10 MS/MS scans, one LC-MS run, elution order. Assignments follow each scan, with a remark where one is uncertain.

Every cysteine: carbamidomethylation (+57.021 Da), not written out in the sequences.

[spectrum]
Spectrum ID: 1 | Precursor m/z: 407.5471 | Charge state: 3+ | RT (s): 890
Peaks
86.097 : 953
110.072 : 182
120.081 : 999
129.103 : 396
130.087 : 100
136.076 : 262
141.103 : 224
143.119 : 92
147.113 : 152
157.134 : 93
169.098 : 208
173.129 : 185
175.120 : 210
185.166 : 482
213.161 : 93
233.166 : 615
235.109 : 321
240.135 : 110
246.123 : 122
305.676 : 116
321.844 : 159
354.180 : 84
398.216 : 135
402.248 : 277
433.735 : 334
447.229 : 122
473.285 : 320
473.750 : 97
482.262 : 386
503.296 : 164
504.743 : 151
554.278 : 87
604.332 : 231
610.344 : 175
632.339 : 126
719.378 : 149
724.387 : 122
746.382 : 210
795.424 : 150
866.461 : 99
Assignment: IVDFNEAERK - confident
Marked peaks: 120.08 immonium F; 86.10 immonium L/I; 185.17 a2; 129.10 y1-H2O; 746.38 y6; 503.30 y4; 147.11 y1; 504.74 y8^2+; 632.34 y5; 447.23 y7^2+; 130.09 y1-NH3; 213.16 b2; 554.28 y9^2+

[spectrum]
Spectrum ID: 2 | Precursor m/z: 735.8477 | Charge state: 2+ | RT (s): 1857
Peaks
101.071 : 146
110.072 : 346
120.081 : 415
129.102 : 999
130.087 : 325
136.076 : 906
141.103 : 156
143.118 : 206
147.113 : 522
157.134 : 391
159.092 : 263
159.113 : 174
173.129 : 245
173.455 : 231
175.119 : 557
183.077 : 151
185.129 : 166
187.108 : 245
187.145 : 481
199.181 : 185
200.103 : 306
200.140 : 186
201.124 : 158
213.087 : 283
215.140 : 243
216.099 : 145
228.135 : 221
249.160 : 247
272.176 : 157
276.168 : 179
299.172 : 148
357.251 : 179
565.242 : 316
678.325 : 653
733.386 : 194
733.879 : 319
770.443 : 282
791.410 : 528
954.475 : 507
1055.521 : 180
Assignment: VSDNTYILCETR - confident
Marked peaks: 136.08 immonium Y; 678.33 y5; 175.12 y1; 791.41 y6; 954.48 y7; 565.24 y4; 187.11 b2; 1055.52 y8; 276.17 y2; 159.11 a2

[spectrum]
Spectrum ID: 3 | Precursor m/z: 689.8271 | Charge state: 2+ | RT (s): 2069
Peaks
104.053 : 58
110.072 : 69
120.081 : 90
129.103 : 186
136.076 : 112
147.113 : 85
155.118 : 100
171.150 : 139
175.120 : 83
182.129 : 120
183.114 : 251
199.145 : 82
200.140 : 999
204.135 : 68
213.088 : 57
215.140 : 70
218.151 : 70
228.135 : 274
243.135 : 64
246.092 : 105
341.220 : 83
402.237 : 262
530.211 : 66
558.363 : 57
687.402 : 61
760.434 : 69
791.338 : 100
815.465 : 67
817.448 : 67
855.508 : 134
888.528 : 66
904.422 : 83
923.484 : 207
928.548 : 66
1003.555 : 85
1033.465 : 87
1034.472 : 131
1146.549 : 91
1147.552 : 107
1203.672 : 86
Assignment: SGSISVEWSPDSK - fairly confident
Marked peaks: 129.10 y1-H2O; 1034.47 y9; 1147.55 y10; 147.11 y1

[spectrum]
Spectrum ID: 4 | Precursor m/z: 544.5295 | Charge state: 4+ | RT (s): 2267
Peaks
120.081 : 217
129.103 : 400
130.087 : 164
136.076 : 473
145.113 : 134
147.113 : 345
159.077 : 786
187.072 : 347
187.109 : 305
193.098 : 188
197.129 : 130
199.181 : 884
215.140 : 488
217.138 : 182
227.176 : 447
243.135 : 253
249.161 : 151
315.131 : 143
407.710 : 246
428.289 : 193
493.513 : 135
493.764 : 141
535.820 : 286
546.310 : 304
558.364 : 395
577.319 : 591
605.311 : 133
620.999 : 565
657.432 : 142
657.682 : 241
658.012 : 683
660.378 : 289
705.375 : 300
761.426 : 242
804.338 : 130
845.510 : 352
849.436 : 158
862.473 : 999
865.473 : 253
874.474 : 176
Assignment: DAQMGEEAKSAAEADKLAIVK - tentative
Marked peaks: 159.08 a2; 577.32 y17^3+; 621.00 y18^3+; 129.10 y1-H2O; 187.07 b2; 147.11 y1; 865.47 y17^2+; 130.09 y1-NH3; 315.13 b3

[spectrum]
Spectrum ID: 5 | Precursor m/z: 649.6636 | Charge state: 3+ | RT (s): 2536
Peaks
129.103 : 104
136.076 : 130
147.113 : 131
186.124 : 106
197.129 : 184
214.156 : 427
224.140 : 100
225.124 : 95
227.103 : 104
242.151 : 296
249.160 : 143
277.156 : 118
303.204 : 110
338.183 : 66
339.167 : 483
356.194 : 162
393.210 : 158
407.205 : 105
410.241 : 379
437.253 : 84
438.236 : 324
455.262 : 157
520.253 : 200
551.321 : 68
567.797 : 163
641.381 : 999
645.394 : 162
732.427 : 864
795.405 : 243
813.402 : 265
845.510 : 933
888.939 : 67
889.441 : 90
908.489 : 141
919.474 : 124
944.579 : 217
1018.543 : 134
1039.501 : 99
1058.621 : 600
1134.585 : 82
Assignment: VAHREGYPEIGLYWEK - fairly confident
Marked peaks: 813.40 b7; 795.41 y6; 520.25 b9^2+; 567.80 y9^2+; 908.49 y7; 147.11 y1; 136.08 immonium Y; 407.21 b7^2+; 129.10 y1-H2O; 1039.50 b9; 889.44 y14^2+ M+1; 1134.59 y9; 888.94 y14^2+

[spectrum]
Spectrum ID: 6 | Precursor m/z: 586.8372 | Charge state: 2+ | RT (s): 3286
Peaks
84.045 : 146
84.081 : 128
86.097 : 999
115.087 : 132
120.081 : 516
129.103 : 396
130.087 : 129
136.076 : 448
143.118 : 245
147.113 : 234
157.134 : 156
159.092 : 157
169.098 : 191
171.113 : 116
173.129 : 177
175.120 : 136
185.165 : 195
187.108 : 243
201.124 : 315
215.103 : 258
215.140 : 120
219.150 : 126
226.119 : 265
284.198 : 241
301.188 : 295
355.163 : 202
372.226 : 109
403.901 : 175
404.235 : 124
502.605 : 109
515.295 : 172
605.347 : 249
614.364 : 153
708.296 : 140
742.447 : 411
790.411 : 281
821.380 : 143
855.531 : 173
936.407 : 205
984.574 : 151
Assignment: GLLVFDGVAPGK - confident
Marked peaks: 86.10 immonium L/I; 120.08 immonium F; 129.10 y1-H2O; 301.19 y3; 790.41 y8; 226.12 APG internal; 143.12 a2; 187.11 y2-NH3; 284.20 b3; 147.11 y1; 130.09 y1-NH3; 84.08 immonium K-NH3; 171.11 b2; 372.23 y4

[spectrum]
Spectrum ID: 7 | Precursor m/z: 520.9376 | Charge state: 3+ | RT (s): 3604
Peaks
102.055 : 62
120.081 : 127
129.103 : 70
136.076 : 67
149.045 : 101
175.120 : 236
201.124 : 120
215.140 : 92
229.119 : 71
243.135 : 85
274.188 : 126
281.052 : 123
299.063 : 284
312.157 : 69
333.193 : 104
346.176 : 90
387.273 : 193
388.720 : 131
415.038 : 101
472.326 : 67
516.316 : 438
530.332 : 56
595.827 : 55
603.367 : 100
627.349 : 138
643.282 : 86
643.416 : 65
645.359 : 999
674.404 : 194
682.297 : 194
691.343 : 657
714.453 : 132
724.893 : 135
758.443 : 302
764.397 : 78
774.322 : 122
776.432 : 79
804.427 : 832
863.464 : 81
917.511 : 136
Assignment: GRGEENMLAMLAIR - fairly confident
Marked peaks: 175.12 y1; 674.40 y6; 774.32 b7; 603.37 y5; 643.28 b6; 472.33 y4; 102.06 immonium E
Apparently also in the isolation window: IERYEIIEELVR/3 at m/z 521.29, with 243.14 b2; 274.19 y2; 387.27 y3; 516.32 y4; 645.36 y5; 691.34 b5; 758.44 y6; 804.43 b6; 917.51 b7

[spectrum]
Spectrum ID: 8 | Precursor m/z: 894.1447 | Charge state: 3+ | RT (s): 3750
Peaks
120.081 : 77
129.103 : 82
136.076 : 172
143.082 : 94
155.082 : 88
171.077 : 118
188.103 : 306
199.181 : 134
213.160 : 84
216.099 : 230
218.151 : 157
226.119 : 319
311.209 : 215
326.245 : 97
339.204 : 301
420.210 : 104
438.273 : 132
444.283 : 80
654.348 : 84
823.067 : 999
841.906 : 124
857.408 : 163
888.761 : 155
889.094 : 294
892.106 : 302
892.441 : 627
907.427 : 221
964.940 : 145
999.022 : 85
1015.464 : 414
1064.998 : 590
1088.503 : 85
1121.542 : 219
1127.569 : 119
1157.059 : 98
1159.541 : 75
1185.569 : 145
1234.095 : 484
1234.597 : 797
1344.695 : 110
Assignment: LLNTLEPEAHGTLIYNNITEPSIK - tentative; or KDTIKATVDGVGDSVTSGNTTTTIVAK at M+1 - doubtful
More than one sequence is compatible with the scan.
Marked peaks (top candidate): 136.08 immonium Y; 199.18 a2; 999.02 y18^2+; 129.10 y1-H2O; 444.28 y4

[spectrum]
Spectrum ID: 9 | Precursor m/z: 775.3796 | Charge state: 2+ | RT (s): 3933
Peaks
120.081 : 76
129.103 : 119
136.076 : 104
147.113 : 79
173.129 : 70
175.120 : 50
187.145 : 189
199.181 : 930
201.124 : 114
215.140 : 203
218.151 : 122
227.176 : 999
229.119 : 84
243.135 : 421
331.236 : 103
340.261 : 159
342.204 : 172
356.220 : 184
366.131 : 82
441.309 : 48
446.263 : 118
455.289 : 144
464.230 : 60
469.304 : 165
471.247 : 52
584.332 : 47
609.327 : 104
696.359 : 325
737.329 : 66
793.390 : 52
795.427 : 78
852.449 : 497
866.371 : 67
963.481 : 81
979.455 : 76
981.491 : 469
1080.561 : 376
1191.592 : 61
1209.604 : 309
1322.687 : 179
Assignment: SLADALLEGTDMSAR - fairly confident
Marked peaks: 852.45 b9-H2O; 201.12 b2; 795.43 b8-H2O; 979.46 y9; 173.13 a2; 866.37 y8; 737.33 y7; 464.23 y4; 175.12 y1
Apparently also in the isolation window: ILIEVEGVSYDIAK/2 at m/z 774.93, with 147.11 y1; 218.15 y2; 227.18 b2; 331.24 y3; 340.26 b3; 446.26 y4; 469.30 b4; 609.33 y5; 696.36 y6; 981.49 y9; 1080.56 y10; 1209.60 y11; 1322.69 y12

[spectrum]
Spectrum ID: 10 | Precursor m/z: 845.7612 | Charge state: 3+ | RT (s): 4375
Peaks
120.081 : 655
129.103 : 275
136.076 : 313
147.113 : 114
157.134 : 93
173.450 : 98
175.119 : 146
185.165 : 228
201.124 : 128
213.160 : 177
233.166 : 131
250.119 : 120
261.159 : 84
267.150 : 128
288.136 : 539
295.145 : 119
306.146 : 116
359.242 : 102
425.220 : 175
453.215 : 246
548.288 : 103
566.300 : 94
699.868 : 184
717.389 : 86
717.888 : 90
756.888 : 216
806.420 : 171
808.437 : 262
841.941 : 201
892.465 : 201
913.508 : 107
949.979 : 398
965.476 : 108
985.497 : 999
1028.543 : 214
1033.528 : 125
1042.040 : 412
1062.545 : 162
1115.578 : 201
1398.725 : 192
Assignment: GTFFIADTAVNPDADKDALVDIAR - fairly confident
Marked peaks: 985.50 y19^2+; 120.08 immonium F; 288.14 b3-H2O; 1042.04 y20^2+; 949.98 y18^2+; 453.22 b4; 185.17 LV-CO internal; 756.89 y14^2+; 1115.58 y21^2+; 841.94 y16^2+; 892.47 y17^2+; 1398.73 y13; 699.87 y13^2+; 213.16 LV internal; 425.22 a4; 806.42 y15^2+; 175.12 y1; 233.17 FI-CO internal; 267.15 FF-CO internal; 1033.53 y20-NH3^2+; 295.15 FF internal; 306.15 b3; 548.29 b5-H2O; 359.24 y3; 566.30 b5; 261.16 FI internal

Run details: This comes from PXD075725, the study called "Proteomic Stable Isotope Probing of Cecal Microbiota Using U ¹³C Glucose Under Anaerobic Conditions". Proteins extracted from anaerobic cultures, FASP trypsin digestion (30 kDa filters), desalted; 1 µg peptides on XSelect CSH C18 nanoLC, 90 min gradient, Orbitrap Fusion DDA, HCD MS2 at 30,000 resolution, 5 m/z isolation window. Conditions of this sample: organism: mouse cecal microbiota; treatment: 100% U-13C glucose labelling; medium: deoxygenated M9 medium with 0.3 g/L sodium thioglycolate; setting: anaerobic incubation. The proteins were cleaved with trypsin. The mass spectrometer used was Orbitrap Fusion Lumos, with HCD as the fragmentation method.